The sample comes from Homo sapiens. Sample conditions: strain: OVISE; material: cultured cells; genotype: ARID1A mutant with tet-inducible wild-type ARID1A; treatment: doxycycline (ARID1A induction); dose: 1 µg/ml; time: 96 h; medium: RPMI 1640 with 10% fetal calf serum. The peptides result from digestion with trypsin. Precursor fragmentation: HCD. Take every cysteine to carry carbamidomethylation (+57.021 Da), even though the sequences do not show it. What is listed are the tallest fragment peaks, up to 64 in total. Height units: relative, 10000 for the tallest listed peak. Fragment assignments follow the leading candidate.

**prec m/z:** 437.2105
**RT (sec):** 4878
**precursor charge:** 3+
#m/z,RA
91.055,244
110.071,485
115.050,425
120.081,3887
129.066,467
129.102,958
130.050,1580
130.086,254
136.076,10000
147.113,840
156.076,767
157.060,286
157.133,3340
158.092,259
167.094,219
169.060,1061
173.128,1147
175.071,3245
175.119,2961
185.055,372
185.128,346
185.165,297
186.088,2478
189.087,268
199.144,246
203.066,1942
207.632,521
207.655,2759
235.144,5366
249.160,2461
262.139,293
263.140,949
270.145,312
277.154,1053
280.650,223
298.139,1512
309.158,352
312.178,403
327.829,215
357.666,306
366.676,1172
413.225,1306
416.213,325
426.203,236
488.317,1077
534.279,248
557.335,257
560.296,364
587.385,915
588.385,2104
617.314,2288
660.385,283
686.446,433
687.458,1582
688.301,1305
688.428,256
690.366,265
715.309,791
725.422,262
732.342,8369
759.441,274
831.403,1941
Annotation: 175.119 is y1+, 312.178 is y2+, 413.225 is y3+, 560.296 is y4+, 280.650 is y4++, 617.314 is y5+, 309.158 is y5++, 732.342 is y6+, 366.676 is y6++, 831.403 is y7+, 416.213 is y7++, 203.066 is b2+, 158.092 is y1-NH3+, 715.309 is y6-NH3+, 357.666 is y6-H2O++, 185.055 is b2-H2O+, 298.139 is b3-H2O+, 175.071 is a2+, 235.144 is internal YV-CO, 249.160 is internal LY-CO, 263.140 is internal YV, 277.154 is internal LY, 110.071 is imm H, 120.081 is imm F, 136.076 is imm Y
Peptide: DSLYVN[+0.9840]GFTHR
Estimated confidence: 99%
Chemical formula: C58H84N16O19
Explained intensity: 64%
Bonds covered: 8 of 10
From protein: Mucin-16 (MUC16, Q8WXI7)
Organism: Homo sapiens
Precursor neutral mass: 1308.610 Da